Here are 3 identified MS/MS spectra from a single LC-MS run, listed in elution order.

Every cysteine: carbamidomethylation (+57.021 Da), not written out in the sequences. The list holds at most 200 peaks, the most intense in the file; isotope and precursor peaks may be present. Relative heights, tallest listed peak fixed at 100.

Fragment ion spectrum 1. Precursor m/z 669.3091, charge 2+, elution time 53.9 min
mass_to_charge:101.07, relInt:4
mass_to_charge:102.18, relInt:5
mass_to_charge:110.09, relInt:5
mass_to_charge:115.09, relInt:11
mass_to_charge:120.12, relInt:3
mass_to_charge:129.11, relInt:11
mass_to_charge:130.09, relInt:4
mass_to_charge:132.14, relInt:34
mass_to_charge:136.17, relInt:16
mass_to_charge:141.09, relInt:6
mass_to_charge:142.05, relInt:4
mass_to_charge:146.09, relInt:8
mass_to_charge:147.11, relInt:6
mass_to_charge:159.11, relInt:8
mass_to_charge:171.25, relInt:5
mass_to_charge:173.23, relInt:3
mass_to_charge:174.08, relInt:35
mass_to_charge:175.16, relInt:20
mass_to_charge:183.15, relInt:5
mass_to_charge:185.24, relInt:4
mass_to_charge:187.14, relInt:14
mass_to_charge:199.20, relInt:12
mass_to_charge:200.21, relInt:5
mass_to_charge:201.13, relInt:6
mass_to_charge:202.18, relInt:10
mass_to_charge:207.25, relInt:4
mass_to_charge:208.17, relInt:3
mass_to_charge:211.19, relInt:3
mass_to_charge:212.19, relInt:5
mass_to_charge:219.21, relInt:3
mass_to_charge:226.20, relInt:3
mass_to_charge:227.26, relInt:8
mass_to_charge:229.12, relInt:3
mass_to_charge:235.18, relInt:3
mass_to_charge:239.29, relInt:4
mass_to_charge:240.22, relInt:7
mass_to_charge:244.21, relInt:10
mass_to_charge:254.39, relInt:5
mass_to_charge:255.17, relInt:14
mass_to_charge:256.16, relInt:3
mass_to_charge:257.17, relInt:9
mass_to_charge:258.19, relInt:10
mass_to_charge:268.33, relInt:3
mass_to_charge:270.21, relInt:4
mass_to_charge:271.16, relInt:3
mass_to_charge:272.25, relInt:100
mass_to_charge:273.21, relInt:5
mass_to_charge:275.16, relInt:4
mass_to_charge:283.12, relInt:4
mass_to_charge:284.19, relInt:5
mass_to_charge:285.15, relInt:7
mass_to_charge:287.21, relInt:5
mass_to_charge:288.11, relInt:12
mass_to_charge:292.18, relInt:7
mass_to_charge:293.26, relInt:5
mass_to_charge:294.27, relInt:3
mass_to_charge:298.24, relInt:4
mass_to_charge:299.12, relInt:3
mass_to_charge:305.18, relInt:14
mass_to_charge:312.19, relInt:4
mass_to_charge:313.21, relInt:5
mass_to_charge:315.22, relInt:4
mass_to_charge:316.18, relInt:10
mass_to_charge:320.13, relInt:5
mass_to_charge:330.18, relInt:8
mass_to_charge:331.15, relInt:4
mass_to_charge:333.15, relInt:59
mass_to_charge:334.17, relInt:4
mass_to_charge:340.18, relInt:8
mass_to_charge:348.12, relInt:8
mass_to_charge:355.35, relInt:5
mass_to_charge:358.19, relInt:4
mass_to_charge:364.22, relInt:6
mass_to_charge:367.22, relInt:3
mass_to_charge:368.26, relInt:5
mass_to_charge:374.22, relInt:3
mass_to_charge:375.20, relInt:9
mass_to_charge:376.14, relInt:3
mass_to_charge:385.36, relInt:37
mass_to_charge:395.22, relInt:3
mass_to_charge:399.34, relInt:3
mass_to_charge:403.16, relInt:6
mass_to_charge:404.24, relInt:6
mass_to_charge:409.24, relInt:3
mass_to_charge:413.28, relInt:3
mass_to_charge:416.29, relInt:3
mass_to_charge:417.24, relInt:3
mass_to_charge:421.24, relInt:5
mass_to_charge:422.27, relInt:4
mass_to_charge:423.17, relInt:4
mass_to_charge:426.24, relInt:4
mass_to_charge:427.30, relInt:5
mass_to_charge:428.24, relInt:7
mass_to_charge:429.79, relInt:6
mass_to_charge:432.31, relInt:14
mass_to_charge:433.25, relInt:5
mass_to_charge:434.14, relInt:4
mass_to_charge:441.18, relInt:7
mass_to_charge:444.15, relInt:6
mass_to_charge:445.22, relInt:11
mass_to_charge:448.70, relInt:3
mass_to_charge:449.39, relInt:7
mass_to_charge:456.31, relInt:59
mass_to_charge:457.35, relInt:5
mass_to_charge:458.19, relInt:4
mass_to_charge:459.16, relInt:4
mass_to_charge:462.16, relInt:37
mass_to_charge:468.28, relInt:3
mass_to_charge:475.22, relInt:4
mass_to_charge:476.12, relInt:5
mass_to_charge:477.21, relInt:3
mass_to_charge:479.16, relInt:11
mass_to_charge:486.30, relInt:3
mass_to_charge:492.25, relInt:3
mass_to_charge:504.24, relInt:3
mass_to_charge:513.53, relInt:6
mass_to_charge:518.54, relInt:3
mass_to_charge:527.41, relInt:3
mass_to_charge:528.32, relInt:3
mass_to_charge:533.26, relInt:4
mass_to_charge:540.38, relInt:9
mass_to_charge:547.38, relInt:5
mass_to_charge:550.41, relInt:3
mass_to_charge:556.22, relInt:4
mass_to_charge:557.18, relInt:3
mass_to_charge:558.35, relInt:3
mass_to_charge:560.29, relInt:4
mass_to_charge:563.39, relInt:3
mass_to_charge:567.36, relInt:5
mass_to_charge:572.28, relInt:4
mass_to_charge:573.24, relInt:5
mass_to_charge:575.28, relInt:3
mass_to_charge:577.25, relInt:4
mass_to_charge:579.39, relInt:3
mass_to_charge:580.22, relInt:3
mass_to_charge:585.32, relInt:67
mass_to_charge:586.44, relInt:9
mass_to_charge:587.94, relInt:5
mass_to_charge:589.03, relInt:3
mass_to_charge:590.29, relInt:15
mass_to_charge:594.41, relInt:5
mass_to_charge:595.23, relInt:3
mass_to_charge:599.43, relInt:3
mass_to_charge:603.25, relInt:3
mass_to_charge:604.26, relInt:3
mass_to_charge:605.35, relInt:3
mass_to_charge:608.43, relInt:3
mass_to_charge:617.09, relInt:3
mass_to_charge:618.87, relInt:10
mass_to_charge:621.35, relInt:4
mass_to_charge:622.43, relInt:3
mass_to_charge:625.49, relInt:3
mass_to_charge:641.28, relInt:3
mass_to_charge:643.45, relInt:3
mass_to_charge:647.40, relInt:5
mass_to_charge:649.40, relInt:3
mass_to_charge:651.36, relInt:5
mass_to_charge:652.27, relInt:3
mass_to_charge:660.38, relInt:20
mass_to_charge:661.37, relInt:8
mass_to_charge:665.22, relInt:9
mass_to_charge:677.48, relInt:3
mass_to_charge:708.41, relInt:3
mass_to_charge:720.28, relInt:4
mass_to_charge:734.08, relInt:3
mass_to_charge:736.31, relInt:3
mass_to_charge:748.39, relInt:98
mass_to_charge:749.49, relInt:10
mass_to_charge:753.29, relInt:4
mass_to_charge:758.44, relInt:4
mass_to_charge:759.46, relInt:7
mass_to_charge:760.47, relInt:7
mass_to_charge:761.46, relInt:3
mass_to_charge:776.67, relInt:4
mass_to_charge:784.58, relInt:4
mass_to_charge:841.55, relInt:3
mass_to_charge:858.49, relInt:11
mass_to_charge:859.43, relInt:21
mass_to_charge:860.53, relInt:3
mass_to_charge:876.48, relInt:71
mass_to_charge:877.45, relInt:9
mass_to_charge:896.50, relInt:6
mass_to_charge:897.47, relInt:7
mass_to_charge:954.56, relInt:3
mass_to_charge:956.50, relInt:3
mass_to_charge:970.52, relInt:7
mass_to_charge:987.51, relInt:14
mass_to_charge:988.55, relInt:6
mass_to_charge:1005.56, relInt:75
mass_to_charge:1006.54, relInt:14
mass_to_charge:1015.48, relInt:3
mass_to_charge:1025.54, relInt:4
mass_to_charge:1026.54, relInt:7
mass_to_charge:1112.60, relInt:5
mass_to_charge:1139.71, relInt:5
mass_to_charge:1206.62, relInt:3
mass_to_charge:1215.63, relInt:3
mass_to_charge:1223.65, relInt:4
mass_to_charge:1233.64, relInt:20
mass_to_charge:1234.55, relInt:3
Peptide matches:
- NW(+31.99)EQYEALPR, 90%
Formula: C59H84N16O20
Error: -0.8 ppm
Observed mass: 1336.604 Da
Labelled peaks: 272.25: y2, 748.39: y6, 1005.56: y8, 876.48: y7, 585.32: y5, 333.15: b2, 456.31: y4, 385.36: y3, 462.16: b3, 859.43: y7-NH3, 175.16: y1, 660.38: precursor-H2O++, 136.17: imm(Y), 590.29: b4, 305.18: a2, 255.17: y2-NH3, 987.51: y8-H2O, 1006.54: y8 13C, 858.49: y7-H2O, 445.22: b3-NH3, 749.49: y6 13C, 316.18: b2-NH3, 586.44: y5 13C, 877.45: y7 13C, 444.15: b3-H2O, 573.24: b4-NH3, 457.35: y4 13C, 567.36: y5-H2O, 572.28: b4-H2O, 315.22: b2-H2O, 1223.65: y9, 753.29: b5, 860.53: y7-NH3 13C, 1206.62: y9-NH3, 736.31: b5-NH3

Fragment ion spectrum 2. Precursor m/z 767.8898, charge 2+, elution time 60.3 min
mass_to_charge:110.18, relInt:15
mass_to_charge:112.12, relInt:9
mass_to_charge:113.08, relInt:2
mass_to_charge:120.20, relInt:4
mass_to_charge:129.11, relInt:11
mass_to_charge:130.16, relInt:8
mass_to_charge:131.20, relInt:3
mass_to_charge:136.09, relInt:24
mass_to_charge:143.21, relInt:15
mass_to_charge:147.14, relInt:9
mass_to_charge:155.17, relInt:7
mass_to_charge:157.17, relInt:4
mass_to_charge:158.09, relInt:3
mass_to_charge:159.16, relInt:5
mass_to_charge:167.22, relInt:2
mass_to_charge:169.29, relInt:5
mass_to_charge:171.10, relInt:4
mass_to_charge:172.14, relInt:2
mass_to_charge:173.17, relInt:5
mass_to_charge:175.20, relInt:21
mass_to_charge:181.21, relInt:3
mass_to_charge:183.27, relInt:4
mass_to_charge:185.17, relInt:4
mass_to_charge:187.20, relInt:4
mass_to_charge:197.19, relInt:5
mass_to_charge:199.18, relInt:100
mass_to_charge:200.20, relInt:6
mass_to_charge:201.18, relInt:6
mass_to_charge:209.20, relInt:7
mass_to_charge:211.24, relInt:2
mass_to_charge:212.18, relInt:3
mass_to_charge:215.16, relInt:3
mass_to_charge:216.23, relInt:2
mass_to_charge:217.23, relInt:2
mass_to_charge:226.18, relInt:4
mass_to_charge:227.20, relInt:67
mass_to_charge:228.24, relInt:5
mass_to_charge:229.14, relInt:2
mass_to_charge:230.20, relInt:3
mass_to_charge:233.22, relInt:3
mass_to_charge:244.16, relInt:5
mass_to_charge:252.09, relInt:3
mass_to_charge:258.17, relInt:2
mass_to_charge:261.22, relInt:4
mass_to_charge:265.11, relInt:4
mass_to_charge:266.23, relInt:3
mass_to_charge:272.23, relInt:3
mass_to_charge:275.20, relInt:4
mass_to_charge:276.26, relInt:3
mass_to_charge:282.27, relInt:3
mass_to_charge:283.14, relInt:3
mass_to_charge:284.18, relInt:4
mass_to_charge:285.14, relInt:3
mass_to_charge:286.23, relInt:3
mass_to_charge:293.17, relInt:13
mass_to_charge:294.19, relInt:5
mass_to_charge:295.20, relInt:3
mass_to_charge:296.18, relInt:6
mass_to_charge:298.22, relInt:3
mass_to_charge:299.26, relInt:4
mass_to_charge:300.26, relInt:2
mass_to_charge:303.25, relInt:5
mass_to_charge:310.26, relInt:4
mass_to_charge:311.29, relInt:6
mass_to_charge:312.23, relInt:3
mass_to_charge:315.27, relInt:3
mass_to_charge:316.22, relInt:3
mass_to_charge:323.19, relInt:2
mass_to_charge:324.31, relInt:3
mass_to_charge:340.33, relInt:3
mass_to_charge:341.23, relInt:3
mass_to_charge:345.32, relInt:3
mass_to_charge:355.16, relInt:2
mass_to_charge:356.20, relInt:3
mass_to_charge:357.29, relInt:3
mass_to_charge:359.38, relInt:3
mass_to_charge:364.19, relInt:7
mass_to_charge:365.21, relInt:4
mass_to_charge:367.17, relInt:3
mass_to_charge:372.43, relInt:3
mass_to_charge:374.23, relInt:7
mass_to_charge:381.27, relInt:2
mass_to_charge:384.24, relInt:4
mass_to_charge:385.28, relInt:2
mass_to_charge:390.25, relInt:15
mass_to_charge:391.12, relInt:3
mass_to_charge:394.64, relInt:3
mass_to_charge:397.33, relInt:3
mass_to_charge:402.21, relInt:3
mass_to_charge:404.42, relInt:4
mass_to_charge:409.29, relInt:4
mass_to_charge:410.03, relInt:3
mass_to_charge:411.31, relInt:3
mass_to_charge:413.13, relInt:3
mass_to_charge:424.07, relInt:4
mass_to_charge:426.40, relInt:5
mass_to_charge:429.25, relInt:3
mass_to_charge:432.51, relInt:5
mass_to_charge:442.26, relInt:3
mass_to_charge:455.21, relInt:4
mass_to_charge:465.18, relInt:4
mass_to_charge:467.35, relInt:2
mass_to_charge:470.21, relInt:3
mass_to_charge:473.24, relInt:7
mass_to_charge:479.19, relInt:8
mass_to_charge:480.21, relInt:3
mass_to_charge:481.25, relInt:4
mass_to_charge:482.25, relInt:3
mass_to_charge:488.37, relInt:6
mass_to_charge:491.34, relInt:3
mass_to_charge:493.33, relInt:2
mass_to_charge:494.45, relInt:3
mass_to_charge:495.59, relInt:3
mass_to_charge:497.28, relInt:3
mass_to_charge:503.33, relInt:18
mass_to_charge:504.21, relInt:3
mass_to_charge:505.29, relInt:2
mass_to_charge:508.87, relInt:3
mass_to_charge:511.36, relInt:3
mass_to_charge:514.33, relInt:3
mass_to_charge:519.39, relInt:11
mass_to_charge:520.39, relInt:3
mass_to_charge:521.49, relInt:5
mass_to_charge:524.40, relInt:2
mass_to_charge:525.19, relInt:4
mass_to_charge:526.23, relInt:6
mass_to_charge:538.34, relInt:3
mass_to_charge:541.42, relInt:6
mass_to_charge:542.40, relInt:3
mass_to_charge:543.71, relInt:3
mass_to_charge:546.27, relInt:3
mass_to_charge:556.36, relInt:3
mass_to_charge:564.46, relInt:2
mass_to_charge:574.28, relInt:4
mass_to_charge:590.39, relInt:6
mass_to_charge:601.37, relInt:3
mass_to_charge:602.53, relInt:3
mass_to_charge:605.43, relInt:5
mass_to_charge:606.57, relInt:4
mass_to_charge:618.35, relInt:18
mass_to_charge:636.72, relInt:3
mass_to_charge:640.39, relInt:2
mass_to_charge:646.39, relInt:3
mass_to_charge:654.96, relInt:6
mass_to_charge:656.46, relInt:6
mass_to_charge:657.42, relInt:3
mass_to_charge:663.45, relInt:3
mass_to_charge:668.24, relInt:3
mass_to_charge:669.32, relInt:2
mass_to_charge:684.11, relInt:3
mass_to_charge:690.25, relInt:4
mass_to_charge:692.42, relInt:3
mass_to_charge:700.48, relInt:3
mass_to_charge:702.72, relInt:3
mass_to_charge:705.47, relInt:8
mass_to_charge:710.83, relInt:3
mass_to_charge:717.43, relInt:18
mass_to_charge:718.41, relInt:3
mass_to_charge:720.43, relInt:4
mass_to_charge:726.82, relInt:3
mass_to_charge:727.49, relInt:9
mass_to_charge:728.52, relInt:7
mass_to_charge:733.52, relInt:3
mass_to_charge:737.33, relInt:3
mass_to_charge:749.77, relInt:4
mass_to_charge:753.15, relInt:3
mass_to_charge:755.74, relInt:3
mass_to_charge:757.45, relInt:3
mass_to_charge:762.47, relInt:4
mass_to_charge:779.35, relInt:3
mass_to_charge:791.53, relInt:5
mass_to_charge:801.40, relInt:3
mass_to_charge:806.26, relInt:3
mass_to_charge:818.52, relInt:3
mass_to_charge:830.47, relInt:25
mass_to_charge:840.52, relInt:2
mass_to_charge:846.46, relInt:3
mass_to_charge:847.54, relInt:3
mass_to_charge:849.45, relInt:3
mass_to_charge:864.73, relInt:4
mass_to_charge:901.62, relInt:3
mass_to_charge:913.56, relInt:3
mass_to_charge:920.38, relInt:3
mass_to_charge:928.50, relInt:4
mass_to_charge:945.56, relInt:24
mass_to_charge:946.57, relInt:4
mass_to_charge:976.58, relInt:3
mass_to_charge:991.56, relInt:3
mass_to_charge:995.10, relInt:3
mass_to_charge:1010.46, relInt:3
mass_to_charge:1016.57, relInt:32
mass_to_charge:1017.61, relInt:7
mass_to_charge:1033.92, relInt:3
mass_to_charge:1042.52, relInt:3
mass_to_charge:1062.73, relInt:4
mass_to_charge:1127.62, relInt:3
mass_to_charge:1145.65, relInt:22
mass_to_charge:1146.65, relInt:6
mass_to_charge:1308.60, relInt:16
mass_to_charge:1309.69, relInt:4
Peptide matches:
- (+26.02)-SLYEADLVDEAKR, 85%
Error: -1.6 ppm
Observed mass: 1533.765 Da
Labelled peaks: 199.18: a2, 227.20: b2, 1016.57: y9, 830.47: y7, 945.56: y8, 136.09: imm(Y), 1145.65: y10, 175.20: y1, 618.35: y5, 503.33: y4, 717.43: y6, 1308.60: y11, 390.25: b3, 519.39: b4, 374.23: y3, 209.20: b2-H2O, 1017.61: y9 13C, 1146.65: y10 13C, 590.39: b5, 303.25: y2, 946.57: y8 13C, 1309.69: y11 13C, 391.12: b3 13C, 718.41: y6 13C, 1127.62: y10-H2O, 504.21: y4 13C, 491.34: a4, 818.52: b7, 520.39: b4 13C

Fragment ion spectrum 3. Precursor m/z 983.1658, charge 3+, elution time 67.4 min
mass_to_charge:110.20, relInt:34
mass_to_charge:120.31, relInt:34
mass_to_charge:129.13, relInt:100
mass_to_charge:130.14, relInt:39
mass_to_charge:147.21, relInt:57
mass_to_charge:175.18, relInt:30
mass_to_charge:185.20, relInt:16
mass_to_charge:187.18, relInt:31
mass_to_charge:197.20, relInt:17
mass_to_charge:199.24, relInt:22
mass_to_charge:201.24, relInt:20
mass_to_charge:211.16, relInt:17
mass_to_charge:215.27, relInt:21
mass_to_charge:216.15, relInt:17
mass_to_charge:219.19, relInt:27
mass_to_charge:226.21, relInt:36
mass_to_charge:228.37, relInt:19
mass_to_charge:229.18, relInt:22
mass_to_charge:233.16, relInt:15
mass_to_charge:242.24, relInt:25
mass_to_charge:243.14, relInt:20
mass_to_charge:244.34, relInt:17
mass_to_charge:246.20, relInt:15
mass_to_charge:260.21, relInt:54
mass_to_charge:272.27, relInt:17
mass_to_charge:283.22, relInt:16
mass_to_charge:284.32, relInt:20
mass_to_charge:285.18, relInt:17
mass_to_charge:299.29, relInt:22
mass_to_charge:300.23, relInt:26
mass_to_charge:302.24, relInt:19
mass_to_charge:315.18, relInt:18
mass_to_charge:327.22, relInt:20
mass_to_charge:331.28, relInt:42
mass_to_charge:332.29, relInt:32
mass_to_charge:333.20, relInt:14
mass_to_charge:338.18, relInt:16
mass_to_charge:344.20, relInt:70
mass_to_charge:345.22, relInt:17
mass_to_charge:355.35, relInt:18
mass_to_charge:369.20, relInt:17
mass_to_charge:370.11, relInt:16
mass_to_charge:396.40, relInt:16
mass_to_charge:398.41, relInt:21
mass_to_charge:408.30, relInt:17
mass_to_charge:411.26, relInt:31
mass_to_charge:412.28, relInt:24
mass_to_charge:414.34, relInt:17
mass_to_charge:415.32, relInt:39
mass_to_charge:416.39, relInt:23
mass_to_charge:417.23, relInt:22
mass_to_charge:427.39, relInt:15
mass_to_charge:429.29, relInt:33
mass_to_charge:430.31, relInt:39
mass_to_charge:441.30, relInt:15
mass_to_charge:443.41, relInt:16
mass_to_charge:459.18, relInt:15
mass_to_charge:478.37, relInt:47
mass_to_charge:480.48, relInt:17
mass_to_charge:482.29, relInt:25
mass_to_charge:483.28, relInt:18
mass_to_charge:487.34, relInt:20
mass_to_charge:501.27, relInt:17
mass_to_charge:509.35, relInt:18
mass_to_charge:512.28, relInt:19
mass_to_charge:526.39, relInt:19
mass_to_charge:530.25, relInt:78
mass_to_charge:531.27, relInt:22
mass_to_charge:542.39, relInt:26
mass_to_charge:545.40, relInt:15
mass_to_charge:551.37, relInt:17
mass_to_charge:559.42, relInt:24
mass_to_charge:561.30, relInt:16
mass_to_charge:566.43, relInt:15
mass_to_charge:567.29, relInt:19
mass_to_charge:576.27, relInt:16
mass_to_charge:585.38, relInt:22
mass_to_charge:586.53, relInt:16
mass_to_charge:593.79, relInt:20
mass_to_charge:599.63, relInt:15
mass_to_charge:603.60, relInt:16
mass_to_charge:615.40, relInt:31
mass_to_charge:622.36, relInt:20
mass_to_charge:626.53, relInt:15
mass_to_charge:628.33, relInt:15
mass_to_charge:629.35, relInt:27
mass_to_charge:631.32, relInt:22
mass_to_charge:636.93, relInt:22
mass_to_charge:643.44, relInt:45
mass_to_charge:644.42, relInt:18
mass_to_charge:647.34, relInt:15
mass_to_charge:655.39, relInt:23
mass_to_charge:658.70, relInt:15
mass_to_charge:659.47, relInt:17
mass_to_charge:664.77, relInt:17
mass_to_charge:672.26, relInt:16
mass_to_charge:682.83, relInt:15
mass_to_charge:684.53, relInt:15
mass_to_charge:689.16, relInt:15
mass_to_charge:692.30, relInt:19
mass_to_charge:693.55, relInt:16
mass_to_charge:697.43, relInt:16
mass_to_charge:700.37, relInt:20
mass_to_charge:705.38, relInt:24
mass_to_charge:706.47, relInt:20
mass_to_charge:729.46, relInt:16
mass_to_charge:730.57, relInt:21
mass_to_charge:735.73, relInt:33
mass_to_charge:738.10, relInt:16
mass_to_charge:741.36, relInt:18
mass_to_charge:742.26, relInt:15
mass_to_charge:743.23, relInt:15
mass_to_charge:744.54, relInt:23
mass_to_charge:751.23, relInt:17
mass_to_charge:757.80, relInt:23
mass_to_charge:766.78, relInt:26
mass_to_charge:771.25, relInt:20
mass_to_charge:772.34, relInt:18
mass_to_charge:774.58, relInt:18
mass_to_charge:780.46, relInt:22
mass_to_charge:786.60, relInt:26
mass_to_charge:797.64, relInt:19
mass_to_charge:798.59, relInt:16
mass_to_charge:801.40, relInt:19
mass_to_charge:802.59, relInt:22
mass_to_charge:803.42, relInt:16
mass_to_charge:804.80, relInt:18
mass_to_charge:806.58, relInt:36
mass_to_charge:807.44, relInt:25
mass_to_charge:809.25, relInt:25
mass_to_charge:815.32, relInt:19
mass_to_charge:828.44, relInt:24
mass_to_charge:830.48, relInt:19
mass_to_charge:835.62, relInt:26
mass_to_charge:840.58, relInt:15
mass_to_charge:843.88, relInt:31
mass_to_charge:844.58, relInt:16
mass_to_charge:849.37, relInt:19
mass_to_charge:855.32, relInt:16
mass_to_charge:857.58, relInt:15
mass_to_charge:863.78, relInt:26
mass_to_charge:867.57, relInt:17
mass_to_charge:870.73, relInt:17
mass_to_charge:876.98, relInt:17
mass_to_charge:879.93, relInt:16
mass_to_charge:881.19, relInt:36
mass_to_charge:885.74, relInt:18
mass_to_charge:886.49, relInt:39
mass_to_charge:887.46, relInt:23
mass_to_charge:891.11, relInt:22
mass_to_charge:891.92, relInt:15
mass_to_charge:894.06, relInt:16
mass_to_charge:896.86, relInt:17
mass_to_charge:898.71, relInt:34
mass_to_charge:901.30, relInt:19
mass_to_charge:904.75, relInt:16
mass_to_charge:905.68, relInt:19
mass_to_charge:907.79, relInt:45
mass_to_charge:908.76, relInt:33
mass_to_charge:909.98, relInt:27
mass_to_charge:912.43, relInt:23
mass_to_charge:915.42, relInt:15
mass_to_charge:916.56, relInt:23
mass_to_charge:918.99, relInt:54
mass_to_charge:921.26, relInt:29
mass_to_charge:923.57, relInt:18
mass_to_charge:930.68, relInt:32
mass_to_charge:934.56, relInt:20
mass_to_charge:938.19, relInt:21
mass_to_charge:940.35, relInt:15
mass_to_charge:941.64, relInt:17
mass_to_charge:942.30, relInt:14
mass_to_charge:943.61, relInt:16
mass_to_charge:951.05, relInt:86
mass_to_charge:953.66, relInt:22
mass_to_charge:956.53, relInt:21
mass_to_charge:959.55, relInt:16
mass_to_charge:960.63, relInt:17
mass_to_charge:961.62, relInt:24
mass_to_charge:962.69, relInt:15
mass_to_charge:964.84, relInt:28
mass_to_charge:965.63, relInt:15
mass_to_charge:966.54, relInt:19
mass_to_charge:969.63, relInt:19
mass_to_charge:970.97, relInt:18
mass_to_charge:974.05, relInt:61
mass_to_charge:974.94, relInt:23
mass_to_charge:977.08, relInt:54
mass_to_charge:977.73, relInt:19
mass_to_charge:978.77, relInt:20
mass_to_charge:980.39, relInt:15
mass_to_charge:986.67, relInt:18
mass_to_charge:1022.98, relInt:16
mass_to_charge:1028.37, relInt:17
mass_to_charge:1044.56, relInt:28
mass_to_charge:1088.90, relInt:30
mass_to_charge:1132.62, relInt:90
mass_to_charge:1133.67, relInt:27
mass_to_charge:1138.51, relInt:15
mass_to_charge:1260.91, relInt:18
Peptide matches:
- ADLDDIKDGKDFHTDKPQTNTLFALK as its M+1 isotope, 99%
Formula: C130H204N34O44
Observed mass: 2946.476 Da (M+1 peak)
Labelled peaks: 129.13: y1-H2O, 1132.62: y10, 530.25: b5, 147.21: y1, 977.08: precursor-H2O+++, 260.21: y2, 478.37: y4, 907.79: y8 or b16++, 643.44: b6, 331.28: y3, 415.32: b4, 886.49: b8, 881.19: y15++, 806.58: y7, 120.31: imm(F), 110.20: imm(H), 735.73: b13++, 843.88: b15++, 187.18: b2, 1133.67: y10 13C, 300.23: b3, 786.60: b14++, 887.46: b8 13C, 531.27: b5 13C, 956.53: b17++, 512.28: b5-H2O, 644.42: b6 13C, 272.27: a3

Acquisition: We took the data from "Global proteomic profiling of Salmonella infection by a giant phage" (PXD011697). Recorded for this sample: organism: Salmonella enterica serovar Typhimurium; material: cells; medium: M9CA medium with glucose. Digestion: trypsin. Note that the instrument was Orbitrap Fusion Lumos. Fragments were measured at unit resolution, so match them within 0.5 m/z.